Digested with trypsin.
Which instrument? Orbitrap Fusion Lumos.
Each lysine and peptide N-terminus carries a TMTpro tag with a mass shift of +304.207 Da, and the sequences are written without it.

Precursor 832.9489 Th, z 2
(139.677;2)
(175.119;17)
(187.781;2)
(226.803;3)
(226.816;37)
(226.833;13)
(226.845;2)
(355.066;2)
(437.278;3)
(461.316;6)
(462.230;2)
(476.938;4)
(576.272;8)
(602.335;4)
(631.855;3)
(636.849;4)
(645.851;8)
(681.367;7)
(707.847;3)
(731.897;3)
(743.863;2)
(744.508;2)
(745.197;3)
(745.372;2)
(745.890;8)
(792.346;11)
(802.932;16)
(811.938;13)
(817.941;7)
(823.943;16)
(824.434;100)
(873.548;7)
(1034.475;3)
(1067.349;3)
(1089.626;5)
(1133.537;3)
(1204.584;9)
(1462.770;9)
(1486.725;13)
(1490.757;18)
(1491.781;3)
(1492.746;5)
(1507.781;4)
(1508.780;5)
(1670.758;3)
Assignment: RAVIESENSAER
P(correct): 0.99
Chemical formula: C62[13C]7H118N20[15N]2O25
Share of listed intensity explained: 62%
Bond coverage: 10 of 11
Marked peaks:
(139.677;2) [unassigned]
(175.119;17) [y(1)]
(187.781;2) [unassigned]
(226.803;3) [unassigned]
(226.816;37) [unassigned]
(226.833;13) [unassigned]
(226.845;2) [unassigned]
(355.066;2) [unassigned]
(437.278;3) [unassigned]
(461.316;6) [b(1)]
(462.230;2) [y(4)]
(476.938;4) [unassigned]
(576.272;8) [y(5)]
(602.335;4) [b(8)^2]
(631.855;3) [unassigned]
(636.849;4) [b(9)-H2O^2]
(645.851;8) [b(9)^2]
(681.367;7) [b(10)^2]
(707.847;3) [unassigned]
(731.897;3) [unassigned]
(743.863;2) [unassigned]
(744.508;2) [b(4)]
(745.197;3) [unassigned]
(745.372;2) [unassigned]
(745.890;8) [b(11)^2]
(792.346;11) [y(7)]
(802.932;16) [unassigned]
(811.938;13) [unassigned]
(817.941;7) [unassigned]
(823.943;16) [parent-H2O^2]
(824.434;100) [parent-NH3^2]
(873.548;7) [b(5)]
(1034.475;3) [y(9)]
(1067.349;3) [unassigned]
(1089.626;5) [b(7)]
(1133.537;3) [y(10)]
(1204.584;9) [y(11)]
(1462.770;9) [a(11)]
(1486.725;13) [unassigned]
(1490.757;18) [b(11)]
(1491.781;3) [unassigned]
(1492.746;5) [unassigned]
(1507.781;4) [unassigned]
(1508.780;5) [unassigned]
(1670.758;3) [unassigned]